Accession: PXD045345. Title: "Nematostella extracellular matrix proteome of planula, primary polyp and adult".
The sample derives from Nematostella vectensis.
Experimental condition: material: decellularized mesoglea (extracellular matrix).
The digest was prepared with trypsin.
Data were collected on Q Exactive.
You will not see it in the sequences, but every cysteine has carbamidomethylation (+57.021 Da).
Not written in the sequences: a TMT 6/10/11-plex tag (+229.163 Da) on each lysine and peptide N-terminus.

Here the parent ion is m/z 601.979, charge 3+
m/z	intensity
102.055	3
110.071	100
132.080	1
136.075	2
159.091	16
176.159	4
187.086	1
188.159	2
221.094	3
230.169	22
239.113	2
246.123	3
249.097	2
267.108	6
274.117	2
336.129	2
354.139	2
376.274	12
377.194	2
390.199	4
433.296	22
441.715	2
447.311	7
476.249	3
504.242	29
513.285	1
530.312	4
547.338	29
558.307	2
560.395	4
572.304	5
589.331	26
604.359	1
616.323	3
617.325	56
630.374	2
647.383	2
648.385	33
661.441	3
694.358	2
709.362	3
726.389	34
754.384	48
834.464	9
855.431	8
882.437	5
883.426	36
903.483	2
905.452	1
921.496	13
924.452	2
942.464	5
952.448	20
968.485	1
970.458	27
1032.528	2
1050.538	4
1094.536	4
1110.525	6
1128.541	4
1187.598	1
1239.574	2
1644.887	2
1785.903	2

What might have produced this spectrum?
CNIHESWTNGK [firm]

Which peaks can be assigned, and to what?
immonium E = 102.055; immonium H = 110.071; immonium W = 159.091; tag ion = 230.169; internal HE-CO = 239.113; internal SW-CO = 246.123; internal HE-H2O = 249.097; internal HE = 267.108; internal SW = 274.117; internal HES-H2O = 336.129; internal HES = 354.139; y1 = 376.274; b1 = 390.199; y2 = 433.296; a2 = 476.249; b2 = 504.242; y3-NH3 = 530.312; y3 = 547.338; a3 = 589.331; b3 = 617.325; y4-H2O = 630.374; y4 = 648.385; a4 = 726.389; b4 = 754.384; y5 = 834.464; a5 = 855.431; b5 = 883.426; y6-H2O = 903.483; y6 = 921.496; a6 = 942.464; b6-H2O = 952.448; b6 = 970.458; y7-H2O = 1032.528; y7 = 1050.538; y8 = 1187.598; b8-H2O = 1239.574

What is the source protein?
Alpha actinin (NEMVEDRAFT_v1g206855, A7S4X0), residues 399 to 409; it is shared, with other genes numbering 1.

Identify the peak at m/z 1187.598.
Peak m/z 1187.598 -> y8: the last 8 residues (HESWTNGK), charge 1+.